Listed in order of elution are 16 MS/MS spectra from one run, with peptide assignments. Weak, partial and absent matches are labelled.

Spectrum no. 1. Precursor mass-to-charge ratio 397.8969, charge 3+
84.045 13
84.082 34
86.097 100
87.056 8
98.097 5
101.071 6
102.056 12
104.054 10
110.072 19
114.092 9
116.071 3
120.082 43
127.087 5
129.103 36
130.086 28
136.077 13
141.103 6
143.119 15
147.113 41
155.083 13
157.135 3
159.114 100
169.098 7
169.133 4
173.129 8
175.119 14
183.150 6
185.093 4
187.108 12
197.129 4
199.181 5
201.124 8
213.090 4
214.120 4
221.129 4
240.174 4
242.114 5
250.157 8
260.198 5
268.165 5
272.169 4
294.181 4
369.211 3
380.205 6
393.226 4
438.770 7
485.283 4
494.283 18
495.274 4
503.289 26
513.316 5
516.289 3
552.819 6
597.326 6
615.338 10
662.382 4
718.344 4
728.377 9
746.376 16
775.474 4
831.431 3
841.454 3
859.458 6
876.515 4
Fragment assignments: 147.11 = y1 | 260.20 = y2 | 662.38 = y5 | 775.47 = y6 | 876.52 = y7 | 438.77 = y7(2+) | 503.29 = y8(2+) | 552.82 = y9(2+) | 187.11 = b2 | 129.10 = y1-18 | 130.09 = y1-17 | 516.29 = y4-18 | 494.28 = y8-18(2+) | 169.10 = b2-18 | 159.11 = a2 | 84.05 = immonium E-18 | 84.08 = immonium K-17 | 86.10 = immonium L/I | 102.06 = immonium E | 104.05 = immonium M
Proposed peptide: SVETLKE[+14.0157]MIK
Assignment confidence: 65%
Lower-ranked matches: SVETLK[+14.0157]EMIK, probability 20%
Localization is not certain.
Protein match: Pyruvate kinase PKM (PKM, P14618)

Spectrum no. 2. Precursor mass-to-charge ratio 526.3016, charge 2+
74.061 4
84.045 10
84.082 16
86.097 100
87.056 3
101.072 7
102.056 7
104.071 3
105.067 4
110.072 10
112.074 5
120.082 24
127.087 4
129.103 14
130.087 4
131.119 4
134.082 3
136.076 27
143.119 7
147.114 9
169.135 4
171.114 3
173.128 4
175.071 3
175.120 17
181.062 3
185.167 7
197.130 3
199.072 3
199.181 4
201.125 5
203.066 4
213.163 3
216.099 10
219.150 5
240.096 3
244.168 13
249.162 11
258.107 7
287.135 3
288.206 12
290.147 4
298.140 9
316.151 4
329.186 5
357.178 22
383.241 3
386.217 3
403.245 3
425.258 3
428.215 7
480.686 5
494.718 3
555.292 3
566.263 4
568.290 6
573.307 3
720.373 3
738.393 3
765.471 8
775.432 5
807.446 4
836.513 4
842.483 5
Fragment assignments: nothing assigned
Proposed peptide: unknown

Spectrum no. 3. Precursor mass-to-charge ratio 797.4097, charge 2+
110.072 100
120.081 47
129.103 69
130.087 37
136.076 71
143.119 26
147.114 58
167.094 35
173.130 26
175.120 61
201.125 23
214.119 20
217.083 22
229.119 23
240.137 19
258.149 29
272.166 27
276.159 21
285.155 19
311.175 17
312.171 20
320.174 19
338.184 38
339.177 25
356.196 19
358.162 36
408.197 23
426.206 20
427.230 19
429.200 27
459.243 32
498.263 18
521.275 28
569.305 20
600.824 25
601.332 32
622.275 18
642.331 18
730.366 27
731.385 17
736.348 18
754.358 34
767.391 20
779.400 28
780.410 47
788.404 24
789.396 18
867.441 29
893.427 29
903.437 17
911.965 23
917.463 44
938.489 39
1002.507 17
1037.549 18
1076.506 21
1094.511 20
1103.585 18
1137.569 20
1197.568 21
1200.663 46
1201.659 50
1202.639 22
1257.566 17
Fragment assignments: 175.12 = y1 | 867.44 = y7 | 938.49 = y8 | 1037.55 = y9 | 229.12 = b2 | 358.16 = b3 | 429.20 = b4 | 731.39 = y13-17(2+) | 201.13 = a2 | 788.40 = prec-18(2+) | 110.07 = immonium H
Proposed peptide: [+27.9949]-SLEAQVAHADQQLR
Assignment confidence: 65%
Lower-ranked matches: S[+27.9949]LEAQVAHADQQLR, probability 10%
Localization is not certain.

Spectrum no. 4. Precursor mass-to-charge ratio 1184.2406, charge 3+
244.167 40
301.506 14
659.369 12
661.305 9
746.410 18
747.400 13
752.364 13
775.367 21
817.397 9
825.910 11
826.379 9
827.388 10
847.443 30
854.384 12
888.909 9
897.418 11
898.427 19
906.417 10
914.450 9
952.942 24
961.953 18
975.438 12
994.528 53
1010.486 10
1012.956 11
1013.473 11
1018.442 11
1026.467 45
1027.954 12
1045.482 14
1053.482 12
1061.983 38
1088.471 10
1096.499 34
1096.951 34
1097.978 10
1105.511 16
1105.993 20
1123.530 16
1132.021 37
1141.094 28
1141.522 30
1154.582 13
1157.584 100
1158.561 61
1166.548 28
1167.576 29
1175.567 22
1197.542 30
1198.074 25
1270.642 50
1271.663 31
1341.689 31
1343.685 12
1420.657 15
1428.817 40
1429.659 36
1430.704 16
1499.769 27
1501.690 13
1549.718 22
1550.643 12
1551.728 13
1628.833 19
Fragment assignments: 244.17 = y2 | 659.37 = y7 | 746.41 = y8 | 847.44 = y9 | 994.53 = y10 | 1157.58 = y11 | 1341.69 = y13 | 1499.77 = y15 | 1628.83 = y16 | 661.31 = b11(2+) | 1420.66 = b12 | 1549.72 = b13 | 775.37 = b13(2+) | 854.38 = b15(2+) | 961.95 = b17(2+) | 1026.47 = b18(2+) | 1061.98 = b19(2+) | 1105.51 = b20(2+) | 1197.54 = b22(2+) | 888.91 = b16-18(2+) | 952.94 = b17-18(2+) | 1053.48 = b19-17(2+) | 1096.50 = b20-18(2+) | 1132.02 = b21-18(2+)
Proposed peptide: LLNEASTTH[+57.0215]HC[+57.0215]VETGSQEASAIYFTSGTSGLPK
Assignment confidence: 15%
Lower-ranked matches: LLNEASTTHH[+57.0215]C[+57.0215]VETGSQEASAIYFTSGTSGLPK, probability 15%
Localization is not certain.

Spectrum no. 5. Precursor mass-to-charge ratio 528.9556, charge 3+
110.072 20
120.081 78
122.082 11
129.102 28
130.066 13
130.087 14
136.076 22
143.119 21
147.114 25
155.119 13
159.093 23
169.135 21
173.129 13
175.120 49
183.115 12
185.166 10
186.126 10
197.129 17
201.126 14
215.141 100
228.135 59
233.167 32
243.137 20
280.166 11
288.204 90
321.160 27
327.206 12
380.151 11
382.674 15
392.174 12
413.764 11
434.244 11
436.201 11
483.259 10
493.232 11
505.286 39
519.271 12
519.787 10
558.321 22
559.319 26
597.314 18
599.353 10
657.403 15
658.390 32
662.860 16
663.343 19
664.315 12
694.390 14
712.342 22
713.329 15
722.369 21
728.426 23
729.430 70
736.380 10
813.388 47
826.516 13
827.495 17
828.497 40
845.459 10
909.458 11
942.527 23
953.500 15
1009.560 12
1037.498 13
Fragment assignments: nothing assigned
Proposed peptide: no reliable match

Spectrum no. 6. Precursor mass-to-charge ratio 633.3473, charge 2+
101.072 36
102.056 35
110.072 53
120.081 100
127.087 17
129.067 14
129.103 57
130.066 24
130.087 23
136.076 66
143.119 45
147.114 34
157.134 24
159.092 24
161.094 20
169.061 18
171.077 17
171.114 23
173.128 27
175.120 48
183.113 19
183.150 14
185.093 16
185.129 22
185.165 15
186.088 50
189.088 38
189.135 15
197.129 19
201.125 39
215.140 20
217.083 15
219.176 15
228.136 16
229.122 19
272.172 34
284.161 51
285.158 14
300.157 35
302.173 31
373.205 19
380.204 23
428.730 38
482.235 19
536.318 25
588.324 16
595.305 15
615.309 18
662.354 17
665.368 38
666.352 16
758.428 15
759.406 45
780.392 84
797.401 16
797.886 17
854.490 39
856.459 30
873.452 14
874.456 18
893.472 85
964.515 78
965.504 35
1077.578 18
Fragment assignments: 175.12 = y1 | 665.37 = y5 | 780.39 = y6 | 893.47 = y7 | 964.52 = y8 | 189.09 = b2 | 302.17 = b3 | 171.08 = b2-18 | 284.16 = b3-18 | 161.09 = a2 | 300.16 = int. ALD | 120.08 = immonium F
Proposed peptide: TSLALDE[+14.0157]SLFR
Assignment confidence: 70%
Lower-ranked matches: TSLALDESLFR[+14.0157], probability 15%
Localization is not certain.

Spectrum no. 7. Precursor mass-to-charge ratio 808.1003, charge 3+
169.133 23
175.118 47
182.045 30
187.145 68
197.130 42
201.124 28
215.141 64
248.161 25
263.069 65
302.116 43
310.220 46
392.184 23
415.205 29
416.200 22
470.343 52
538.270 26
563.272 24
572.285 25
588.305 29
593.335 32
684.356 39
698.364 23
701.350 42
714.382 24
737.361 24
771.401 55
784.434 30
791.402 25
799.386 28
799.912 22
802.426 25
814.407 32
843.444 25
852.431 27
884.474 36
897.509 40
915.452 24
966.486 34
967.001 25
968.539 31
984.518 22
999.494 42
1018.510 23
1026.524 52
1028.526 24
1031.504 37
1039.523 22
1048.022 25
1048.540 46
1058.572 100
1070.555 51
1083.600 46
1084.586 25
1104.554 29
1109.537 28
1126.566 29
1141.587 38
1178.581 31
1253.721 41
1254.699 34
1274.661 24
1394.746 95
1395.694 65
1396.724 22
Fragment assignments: 248.16 = y2 | 684.36 = y5 | 771.40 = y6 | 884.47 = y7 | 999.49 = y8 | 1070.56 = y9 | 1141.59 = y10 | 1394.75 = y13 | 852.43 = y16(2+) | 966.49 = y18(2+) | 1048.02 = y19(2+) | 1104.55 = y20(2+) | 215.14 = b2 | 1028.53 = b9 | 967.00 = b18(2+) | 843.44 = y16-18(2+) | 1039.52 = y19-17(2+) | 197.13 = b2-18 | 588.31 = b5-18 | 187.15 = a2 | 802.43 = prec-17(3+)
Proposed peptide: LTLYDIAHTPGVAADLSH[+57.0215]IETK
Assignment confidence: 65%
Lower-ranked matches: LTLYDIAHTPGVAADLSHIE[+57.0215]TK, probability 5%
Localization is not certain.

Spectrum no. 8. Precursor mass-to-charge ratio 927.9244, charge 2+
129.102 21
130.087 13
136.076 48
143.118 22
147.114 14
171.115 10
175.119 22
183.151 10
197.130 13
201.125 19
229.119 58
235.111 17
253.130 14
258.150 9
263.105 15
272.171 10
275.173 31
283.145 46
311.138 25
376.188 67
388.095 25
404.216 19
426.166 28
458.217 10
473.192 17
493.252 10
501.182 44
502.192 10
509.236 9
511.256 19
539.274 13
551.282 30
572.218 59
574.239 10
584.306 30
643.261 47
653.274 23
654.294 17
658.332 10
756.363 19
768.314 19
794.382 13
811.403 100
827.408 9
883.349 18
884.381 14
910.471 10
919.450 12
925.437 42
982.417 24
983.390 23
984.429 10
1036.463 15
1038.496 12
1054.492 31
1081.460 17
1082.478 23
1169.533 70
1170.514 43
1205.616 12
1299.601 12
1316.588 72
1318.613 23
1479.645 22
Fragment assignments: 147.11 = y1 | 404.22 = y3 | 551.28 = y4 | 811.40 = y6 | 925.44 = y7 | 1054.49 = y8 | 1169.53 = y9 | 1316.59 = y10 | 1479.65 = y11 | 229.12 = b2 | 376.19 = b3 | 129.10 = y1-18 | 130.09 = y1-17 | 794.38 = y6-17 | 201.13 = a2 | 263.11 = int. DF | 283.15 = int. FY-28 | 311.14 = int. FY | 426.17 = int. DFY | 136.08 = immonium Y
Proposed peptide: IDFYFDENPYFE[+14.0157]NK
Assignment confidence: 15%
Lower-ranked matches: IDFYFDENPYFENK[+14.0157], probability 10%
Localization is not certain.

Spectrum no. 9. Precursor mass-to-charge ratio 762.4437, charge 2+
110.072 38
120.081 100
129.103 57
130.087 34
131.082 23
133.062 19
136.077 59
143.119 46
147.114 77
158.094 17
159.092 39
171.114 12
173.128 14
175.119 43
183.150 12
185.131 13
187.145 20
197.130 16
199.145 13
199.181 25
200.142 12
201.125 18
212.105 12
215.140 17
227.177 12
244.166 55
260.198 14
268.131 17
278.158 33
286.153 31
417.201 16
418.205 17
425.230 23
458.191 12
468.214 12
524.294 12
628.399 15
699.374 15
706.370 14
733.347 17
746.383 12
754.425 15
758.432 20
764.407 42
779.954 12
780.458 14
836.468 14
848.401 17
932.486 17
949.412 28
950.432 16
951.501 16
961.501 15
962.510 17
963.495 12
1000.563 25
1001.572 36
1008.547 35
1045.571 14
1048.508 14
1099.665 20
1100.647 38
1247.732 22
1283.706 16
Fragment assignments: 147.11 = y1 | 278.16 = y2 | 425.23 = y3 | 524.29 = y4 | 1000.56 = b8 | 1099.67 = b9 | 129.10 = y1-18 | 130.09 = y1-17 | 120.08 = immonium F
Proposed peptide: K[+14.0157]VFLQQLEVFMK
Assignment confidence: 35%
Lower-ranked matches: none close

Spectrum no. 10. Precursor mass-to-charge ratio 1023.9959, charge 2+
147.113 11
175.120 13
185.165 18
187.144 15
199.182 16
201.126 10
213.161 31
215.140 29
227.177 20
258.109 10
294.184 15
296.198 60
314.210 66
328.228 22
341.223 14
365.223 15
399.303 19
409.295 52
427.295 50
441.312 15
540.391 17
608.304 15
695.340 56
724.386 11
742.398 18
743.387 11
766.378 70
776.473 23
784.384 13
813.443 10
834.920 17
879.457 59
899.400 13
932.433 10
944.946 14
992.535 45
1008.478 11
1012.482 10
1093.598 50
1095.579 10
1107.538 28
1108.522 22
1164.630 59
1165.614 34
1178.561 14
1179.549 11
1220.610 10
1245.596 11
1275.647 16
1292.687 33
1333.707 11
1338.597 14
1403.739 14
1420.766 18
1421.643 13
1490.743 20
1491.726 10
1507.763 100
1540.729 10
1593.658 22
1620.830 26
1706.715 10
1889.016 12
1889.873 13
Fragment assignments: 175.12 = y1 | 742.40 = y6 | 1107.54 = y9 | 1178.56 = y10 | 1338.60 = y11 | 1421.64 = y12 | 1593.66 = y14 | 227.18 = b2 | 341.22 = b3 | 724.39 = y6-18 | 199.18 = a2
Proposed peptide: LLNLDGT[-18.0106]C[+57.0215]ADSYSFVFSR
Assignment confidence: 30%
Lower-ranked matches: LLNLD[-18.0106]GTC[+57.0215]ADSYSFVFSR, probability 5%
Localization is not certain.

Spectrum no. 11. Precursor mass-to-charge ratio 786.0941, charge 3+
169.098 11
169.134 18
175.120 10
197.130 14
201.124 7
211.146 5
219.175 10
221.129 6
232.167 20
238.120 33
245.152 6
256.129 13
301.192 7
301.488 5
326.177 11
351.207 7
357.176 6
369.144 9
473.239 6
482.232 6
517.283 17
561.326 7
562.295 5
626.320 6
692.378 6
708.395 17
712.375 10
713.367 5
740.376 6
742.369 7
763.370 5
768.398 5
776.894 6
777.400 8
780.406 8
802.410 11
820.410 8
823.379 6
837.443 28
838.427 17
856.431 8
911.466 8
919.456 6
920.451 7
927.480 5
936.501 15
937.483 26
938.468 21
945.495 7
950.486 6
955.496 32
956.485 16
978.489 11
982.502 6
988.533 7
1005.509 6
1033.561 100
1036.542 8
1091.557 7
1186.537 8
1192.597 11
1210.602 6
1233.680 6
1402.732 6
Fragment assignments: nothing assigned
Proposed peptide: not identified

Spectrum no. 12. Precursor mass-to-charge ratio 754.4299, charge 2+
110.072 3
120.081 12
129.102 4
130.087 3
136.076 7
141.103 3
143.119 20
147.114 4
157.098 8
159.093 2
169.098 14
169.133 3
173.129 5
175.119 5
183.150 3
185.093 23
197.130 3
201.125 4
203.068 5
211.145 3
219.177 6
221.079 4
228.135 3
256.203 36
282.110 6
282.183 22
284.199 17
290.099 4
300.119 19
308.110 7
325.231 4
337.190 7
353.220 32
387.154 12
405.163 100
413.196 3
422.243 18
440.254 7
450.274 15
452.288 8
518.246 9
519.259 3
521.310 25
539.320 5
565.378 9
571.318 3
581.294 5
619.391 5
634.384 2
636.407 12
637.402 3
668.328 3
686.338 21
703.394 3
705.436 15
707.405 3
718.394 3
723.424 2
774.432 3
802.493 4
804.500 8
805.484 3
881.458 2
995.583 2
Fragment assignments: 221.08 = y2 | 308.11 = y3 | 405.16 = y4 | 518.25 = y5 | 686.34 = y7 | 284.20 = b2 | 452.29 = b4 | 565.38 = b5 | 636.41 = b6 | 203.07 = y2-18 | 290.10 = y3-18 | 387.15 = y4-18 | 668.33 = y7-18 | 705.44 = b7-18 | 804.50 = b8-18 | 143.12 = a1 | 256.20 = a2 | 141.10 = int. PA-28 | 157.10 = int. PS-28 | 169.10 = int. PA | 169.13 = int. VP-28 | 183.15 = int. LP-28 | 185.09 = int. PS | 197.13 = int. VP | 211.15 = int. LP | 282.11 = int. PSD-18 | 282.18 = int. LPA | 300.12 = int. PSD | 353.22 = int. PALA | 440.25 = int. PALAS | 539.32 = int. PALASV | 581.29 = int. PALPSD
Proposed peptide: [+57.0215]-LLPALASVPALPSDS
Assignment confidence: 70%
Lower-ranked matches: none close

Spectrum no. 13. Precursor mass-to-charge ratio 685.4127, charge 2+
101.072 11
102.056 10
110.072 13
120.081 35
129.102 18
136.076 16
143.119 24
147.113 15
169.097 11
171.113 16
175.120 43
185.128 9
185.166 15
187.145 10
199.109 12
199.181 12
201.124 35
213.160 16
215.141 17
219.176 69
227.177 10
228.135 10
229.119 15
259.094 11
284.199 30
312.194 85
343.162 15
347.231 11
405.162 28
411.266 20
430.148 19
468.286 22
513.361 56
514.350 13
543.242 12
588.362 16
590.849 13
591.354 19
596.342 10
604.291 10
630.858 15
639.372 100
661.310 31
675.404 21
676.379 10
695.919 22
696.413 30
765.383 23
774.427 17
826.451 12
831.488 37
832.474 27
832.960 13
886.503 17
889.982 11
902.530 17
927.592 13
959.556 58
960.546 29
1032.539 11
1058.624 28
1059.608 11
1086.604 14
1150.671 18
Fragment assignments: 147.11 = y1 | 347.23 = y3 | 675.40 = y7 | 831.49 = y9 | 902.53 = y10 | 959.56 = y11 | 1058.62 = y12 | 199.11 = b2 | 312.19 = b3 | 411.27 = b4 | 468.29 = b5 | 596.34 = b7 | 129.10 = y1-18 | 171.11 = a2 | 284.20 = a3 | 228.14 = int. VGA
Proposed peptide: [+27.9949]-VAIVGAGVSGLASIK
Assignment confidence: 90%
Lower-ranked matches: none close
Calculated mass: 1368.7977 Da
Protein match: Flavin-containing monooxygenase 1 (FMO1, Q01740)

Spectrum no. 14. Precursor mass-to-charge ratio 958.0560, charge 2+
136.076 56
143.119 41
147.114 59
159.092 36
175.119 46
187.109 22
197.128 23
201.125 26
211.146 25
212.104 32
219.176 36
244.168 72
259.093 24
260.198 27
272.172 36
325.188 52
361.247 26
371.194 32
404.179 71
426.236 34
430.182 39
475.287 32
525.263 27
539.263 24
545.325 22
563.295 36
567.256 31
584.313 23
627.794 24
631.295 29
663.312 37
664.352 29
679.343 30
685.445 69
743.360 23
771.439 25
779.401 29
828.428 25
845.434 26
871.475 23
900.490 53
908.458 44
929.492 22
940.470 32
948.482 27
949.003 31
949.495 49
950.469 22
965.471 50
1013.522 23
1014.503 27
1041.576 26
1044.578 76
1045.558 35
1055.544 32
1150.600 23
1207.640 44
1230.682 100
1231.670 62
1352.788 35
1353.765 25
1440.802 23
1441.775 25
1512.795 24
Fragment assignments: 147.11 = y1 | 260.20 = y2 | 361.25 = y3 | 475.29 = y4 | 1352.79 = y12 | 1512.80 = y13 | 563.30 = b4 | 1044.58 = b9 | 1230.68 = b10 | 664.35 = b11(2+) | 1440.80 = b12 | 272.17 = b2-18 | 325.19 = int. PIN | 426.24 = int. PINT | 159.09 = immonium W
Proposed peptide: K[+14.0157]FIC[+57.0215]PLTGLWPINTLK
Assignment confidence: 90%
Lower-ranked matches: none close
Calculated mass: 1914.0801 Da
Protein match: Beta-2-glycoprotein 1 (APOH, P02749)

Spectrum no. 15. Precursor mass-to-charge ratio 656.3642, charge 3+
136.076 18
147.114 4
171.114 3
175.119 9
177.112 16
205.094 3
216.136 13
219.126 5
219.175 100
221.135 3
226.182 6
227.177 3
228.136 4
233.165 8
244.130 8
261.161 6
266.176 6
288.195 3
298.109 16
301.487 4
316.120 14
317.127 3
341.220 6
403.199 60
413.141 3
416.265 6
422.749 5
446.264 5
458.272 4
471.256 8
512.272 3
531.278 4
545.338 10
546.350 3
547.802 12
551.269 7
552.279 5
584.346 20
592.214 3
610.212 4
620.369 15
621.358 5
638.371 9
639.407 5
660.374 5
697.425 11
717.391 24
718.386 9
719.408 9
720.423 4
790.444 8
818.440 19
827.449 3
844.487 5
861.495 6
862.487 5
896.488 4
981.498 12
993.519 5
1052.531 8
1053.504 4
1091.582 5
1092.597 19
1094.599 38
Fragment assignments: 175.12 = y1 | 446.26 = y4 | 545.34 = y5 | 660.37 = y6 | 717.39 = y7 | 818.44 = y8 | 981.50 = y9 | 1052.53 = y10 | 862.49 = y16(2+) | 244.13 = b2 | 471.26 = b4 | 584.35 = b5 | 697.43 = b6 | 844.49 = b7 | 216.14 = a2 | 341.22 = int. INL | 136.08 = immonium Y
Proposed peptide: [+57.0215]-SVINLLFAAYTGDVSALR
Assignment confidence: 70%
Lower-ranked matches: none close

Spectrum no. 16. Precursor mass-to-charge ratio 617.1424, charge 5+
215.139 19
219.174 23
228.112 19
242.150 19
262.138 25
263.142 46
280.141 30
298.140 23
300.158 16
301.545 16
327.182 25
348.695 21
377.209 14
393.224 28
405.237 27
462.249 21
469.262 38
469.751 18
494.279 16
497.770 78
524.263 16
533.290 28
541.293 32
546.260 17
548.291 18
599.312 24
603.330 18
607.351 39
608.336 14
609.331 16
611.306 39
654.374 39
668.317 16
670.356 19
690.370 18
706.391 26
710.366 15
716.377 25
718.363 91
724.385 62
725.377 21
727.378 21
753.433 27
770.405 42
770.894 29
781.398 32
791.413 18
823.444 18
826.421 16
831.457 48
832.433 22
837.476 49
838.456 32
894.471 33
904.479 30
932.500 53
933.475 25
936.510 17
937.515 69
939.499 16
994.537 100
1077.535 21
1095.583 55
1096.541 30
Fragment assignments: 262.14 = y2 | 462.25 = y4 | 533.29 = y5 | 727.38 = y6 | 994.54 = y9 | 497.77 = y9(2+) | 1095.58 = y10 | 548.29 = y10(2+) | 770.41 = y14(2+) | 611.31 = b5 | 724.39 = b6 | 837.48 = b7 | 706.39 = b13-18(2+) | 280.14 = int. AAH | 298.14 = int. PAE | 393.22 = int. LAAH | 546.26 = int. PAEFT
Proposed peptide: LLSHC[+57.0215]LLVTLAAHLPAEFTPAVH[+57.0215]ASLDK
Assignment confidence: 35%
Lower-ranked matches: none close

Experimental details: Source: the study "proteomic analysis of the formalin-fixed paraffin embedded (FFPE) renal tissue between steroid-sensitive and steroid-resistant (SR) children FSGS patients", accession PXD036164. Source species: Homo sapiens. Recorded for this sample: material: kidney biopsy, formalin-fixed paraffin-embedded; clinical group: focal segmental glomerulosclerosis (children). Digestion of the proteins employed trypsin. Which instrument and fragmentation? Q Exactive HF and HCD.